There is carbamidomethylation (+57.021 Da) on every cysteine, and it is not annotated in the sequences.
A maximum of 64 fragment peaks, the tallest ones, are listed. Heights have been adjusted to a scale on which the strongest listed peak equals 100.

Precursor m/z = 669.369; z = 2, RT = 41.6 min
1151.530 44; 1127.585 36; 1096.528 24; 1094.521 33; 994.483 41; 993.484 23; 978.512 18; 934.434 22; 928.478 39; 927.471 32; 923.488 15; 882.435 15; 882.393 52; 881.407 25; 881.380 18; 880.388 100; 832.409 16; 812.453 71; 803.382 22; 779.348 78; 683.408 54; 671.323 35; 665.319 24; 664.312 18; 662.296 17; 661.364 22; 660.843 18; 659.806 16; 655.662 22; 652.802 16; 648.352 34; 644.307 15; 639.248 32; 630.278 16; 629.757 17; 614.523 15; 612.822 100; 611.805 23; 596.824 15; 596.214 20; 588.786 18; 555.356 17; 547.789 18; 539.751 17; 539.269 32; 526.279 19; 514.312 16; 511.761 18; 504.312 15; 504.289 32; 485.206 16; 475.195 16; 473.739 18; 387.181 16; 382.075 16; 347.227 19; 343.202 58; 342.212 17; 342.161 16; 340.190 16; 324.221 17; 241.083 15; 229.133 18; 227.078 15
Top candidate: LPSLDEQVIPAR [almost certain]
Formula: C59H100N16O19
Theoretical neutral mass: 1336.7351 Da
Explained intensity: 26%
Observed mass: 1336.723 Da
Order taken from the database: S3-L4, P10-R12
Marked peaks:
- 343.202: y(3)
- 555.356: y(5)
- 683.408: y(6)
- 342.212: y(6)²⁺
- 812.453: y(7)
- 927.471: y(8)
- 1127.585: y(10)
- 612.822: y(11)²⁺
- 526.279: b(5)
- 882.435: b(8)
- 978.512: b(9)-NH3
- 660.843: precursor-NH3²⁺

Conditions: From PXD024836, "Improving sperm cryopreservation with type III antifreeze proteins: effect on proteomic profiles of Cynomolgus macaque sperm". Experimental condition: organism: Macaca fascicularis; material: sperm. Protein digestion was performed with trypsin. Spectra from timsTOF Pro.